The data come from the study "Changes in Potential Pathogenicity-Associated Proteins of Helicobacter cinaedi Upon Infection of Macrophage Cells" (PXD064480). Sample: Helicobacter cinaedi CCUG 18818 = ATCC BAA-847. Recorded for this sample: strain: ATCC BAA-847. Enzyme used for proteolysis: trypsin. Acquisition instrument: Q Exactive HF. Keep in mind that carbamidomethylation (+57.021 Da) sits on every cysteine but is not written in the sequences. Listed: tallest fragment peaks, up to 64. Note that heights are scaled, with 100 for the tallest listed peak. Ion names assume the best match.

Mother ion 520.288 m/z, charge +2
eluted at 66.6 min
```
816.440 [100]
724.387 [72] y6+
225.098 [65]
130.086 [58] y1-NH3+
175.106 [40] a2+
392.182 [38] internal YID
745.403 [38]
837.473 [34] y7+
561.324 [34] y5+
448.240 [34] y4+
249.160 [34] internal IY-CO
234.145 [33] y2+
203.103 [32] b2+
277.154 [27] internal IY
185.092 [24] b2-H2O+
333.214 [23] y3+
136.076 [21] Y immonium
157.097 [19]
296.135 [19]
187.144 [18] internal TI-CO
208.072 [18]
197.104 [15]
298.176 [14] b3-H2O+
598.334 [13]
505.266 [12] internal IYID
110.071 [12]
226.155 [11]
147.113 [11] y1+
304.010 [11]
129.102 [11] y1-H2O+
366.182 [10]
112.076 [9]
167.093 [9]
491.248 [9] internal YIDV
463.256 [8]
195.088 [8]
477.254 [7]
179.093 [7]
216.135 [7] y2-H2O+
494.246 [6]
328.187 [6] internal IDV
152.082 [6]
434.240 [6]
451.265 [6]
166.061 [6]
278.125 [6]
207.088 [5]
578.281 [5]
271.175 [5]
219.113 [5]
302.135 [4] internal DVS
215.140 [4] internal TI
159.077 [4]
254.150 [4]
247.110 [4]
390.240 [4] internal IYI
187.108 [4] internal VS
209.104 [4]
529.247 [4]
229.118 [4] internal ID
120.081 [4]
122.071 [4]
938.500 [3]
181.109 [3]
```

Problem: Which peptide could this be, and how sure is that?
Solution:
- TTIYIDVSK (prob. 0.99)
Looks chimeric with: SHAFFYIR, charge 2, m/z 520.77; its peaks: b2+ 225.098, b3+ 296.135, y3+ 451.265, y4+ 598.334, y5+ 745.403, y6+ 816.440